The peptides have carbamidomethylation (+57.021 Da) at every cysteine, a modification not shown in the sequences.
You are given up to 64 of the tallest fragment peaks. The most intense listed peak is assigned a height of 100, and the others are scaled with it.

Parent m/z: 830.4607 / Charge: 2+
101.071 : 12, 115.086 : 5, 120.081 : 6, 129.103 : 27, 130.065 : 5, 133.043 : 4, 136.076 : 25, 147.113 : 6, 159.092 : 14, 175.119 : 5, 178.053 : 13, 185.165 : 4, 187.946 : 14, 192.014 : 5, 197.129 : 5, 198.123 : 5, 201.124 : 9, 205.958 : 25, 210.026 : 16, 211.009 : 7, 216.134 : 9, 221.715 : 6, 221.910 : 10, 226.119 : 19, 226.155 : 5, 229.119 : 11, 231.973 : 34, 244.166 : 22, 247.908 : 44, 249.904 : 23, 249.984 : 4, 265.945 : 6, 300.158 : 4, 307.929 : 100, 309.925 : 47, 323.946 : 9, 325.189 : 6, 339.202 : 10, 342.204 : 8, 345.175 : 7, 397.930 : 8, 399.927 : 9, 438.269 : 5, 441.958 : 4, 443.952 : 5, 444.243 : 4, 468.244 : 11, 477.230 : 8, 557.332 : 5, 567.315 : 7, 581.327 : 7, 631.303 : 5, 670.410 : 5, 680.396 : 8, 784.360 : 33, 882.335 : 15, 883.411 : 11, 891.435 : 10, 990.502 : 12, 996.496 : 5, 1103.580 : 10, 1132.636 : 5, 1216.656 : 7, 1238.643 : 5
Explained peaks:
129.103,y1-H2O
990.502,y9
1103.580,y10
891.435,y8
216.134,b2
477.230,y4
1216.656,y11
345.175,b3
147.113,y1
198.123,b2-H2O
557.332,b5
670.410,b6
444.243,b4
Shortlist:
#1 SKEVLLVVESVSNEK: 0.90
Modifications: none; Elemental formula: C72H126N18O26; Calculated mass: 1658.9091 Da; Intensity explained: 15%

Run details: enzyme=trypsin. The mass spectrometer used for acquisition was Orbitrap Fusion. Peaks come from MaxQuant's processed lists, in which most multiply charged fragments are given as 1+.